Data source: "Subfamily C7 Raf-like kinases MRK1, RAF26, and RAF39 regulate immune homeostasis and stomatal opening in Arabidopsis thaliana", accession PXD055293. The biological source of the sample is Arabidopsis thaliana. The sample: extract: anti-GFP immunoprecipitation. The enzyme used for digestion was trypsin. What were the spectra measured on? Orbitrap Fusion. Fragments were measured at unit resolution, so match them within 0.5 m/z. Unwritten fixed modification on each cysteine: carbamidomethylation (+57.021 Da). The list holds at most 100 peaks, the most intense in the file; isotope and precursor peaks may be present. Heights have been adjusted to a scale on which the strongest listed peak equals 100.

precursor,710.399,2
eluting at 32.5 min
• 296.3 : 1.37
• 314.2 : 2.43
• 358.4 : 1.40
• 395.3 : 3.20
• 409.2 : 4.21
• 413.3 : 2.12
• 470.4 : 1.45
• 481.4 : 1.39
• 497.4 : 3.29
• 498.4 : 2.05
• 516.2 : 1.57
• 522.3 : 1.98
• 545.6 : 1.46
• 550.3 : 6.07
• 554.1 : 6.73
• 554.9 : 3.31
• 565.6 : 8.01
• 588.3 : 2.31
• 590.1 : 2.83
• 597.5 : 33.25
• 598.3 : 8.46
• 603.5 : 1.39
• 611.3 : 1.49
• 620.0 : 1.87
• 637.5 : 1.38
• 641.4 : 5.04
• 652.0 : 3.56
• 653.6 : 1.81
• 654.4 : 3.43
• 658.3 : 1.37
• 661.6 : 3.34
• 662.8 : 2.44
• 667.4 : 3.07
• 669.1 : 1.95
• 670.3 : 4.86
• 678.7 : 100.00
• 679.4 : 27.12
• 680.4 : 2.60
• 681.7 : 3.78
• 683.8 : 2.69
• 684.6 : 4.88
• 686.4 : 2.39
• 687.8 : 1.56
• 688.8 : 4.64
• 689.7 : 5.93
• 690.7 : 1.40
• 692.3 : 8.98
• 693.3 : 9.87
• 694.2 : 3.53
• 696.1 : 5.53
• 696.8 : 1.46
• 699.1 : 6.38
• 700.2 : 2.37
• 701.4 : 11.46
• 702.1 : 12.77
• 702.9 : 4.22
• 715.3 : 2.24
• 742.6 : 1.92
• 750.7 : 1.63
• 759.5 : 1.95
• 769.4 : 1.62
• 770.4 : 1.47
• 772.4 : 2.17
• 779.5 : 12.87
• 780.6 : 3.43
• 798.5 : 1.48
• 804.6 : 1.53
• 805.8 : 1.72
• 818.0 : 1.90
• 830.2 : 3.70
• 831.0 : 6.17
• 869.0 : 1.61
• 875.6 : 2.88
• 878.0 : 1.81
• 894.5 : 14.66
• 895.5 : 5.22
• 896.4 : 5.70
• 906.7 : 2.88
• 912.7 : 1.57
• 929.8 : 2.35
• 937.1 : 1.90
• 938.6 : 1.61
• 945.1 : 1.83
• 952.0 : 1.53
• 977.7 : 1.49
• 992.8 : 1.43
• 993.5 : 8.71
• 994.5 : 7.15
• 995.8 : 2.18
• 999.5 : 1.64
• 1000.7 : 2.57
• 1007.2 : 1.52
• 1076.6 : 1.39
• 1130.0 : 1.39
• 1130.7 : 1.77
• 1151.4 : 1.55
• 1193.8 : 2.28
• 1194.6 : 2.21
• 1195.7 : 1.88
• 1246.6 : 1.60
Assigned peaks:
  550.3 y4
  779.5 y6 +TK
  894.5 y7 +D
  993.5 y8 +V
  497.4 y8(2+)
  1193.8 y10 +SL
  597.5 y10(2+)
  314.2 b3 +LLS
  641.4 b6 +LVD
  701.4 prec-H2O(2+)
  780.6 y6 M+1
  895.5 y7 M+1
Sequence: LLSLVDTKEVM(+15.99)R 0.99
PTMs: oxidation on M11
Intensity explained: 22%
Bonds covered: 6 of 11
Observed mass: 1418.783 Da